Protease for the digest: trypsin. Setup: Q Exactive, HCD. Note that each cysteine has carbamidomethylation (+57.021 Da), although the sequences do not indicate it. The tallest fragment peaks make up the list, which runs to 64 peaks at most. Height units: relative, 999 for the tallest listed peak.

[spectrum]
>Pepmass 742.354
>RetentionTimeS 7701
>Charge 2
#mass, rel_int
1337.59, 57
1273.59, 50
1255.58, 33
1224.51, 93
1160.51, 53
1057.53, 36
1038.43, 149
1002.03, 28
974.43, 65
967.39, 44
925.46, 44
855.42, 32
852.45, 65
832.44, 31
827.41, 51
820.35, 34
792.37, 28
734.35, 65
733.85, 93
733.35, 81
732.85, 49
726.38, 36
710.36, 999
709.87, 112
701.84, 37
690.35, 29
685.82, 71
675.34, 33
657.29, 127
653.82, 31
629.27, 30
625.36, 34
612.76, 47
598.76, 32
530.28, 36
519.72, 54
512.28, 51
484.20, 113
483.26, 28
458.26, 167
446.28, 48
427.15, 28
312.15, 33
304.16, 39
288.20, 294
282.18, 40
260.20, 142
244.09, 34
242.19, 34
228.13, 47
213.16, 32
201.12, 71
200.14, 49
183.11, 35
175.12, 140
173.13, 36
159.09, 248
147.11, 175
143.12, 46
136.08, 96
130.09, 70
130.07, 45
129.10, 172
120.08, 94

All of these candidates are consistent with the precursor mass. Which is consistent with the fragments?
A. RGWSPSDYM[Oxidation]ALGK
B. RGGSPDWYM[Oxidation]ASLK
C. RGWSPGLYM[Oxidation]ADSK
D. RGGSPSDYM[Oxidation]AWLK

RGGSPSDYM[Oxidation]AWLK, labeled D. Match counts for b and y ions: 2 for A, 5 for B, 2 for C and 12 for D.

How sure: 0.99
Explained peaks: y1-H2O (129.10) | y1-NH3 (130.09) | imm. Y (136.08) | y1 (147.11) | imm. W (159.09) | y2-H2O (242.19) | y2 (260.20) | y3 (446.28) | b9++ (484.20) | b10++ (519.72) | b11++ (612.76) | b7 (657.29) | precursor-CH4SO++ (710.36) | precursor-H2O++ (733.35) | precursor-H2O++ isotope (733.85) | y6 (827.41) | b9 (967.39) | b10-CH4SO (974.43) | b10 (1038.43) | b11-CH4SO (1160.51) | b11 (1224.51) | b12-CH4SO (1273.59) | b12 (1337.59)